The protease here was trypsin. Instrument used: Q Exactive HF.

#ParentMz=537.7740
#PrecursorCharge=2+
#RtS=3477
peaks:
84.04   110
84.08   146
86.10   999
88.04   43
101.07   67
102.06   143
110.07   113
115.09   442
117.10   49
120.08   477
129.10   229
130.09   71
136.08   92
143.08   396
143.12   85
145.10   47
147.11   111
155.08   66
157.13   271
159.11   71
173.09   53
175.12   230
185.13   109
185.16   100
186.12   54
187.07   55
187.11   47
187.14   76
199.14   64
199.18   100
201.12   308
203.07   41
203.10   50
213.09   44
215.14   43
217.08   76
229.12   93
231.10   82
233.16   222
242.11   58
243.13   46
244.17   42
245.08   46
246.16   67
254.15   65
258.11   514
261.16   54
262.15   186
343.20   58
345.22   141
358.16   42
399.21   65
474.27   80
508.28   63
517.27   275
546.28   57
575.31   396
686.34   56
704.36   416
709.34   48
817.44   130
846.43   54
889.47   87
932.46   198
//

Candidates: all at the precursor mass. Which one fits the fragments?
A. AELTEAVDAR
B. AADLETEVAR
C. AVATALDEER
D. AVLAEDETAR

B. Count the b and y ions that match: 2 for A, 10 for B, 2 for C and 2 for D.

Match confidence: almost certain
Peak annotations: [(84.04, "imm E-18"), (86.10, "imm L/I"), (88.04, "imm D"), (102.06, "imm E"), (115.09, "a2"), (143.08, "b2"), (175.12, "y1"), (187.07, "internal AD"), (201.12, "internal DL-28"), (203.10, "internal ET-28"), (213.09, "internal ET-18"), (215.14, "internal LE-28"), (229.12, "internal DL"), (231.10, "internal ET"), (243.13, "internal LE"), (246.16, "y2"), (258.11, "b3"), (345.22, "y3"), (358.16, "internal DLE"), (474.27, "y4"), (575.31, "y5"), (686.34, "y6-18"), (704.36, "y6"), (817.44, "y7"), (932.46, "y8")]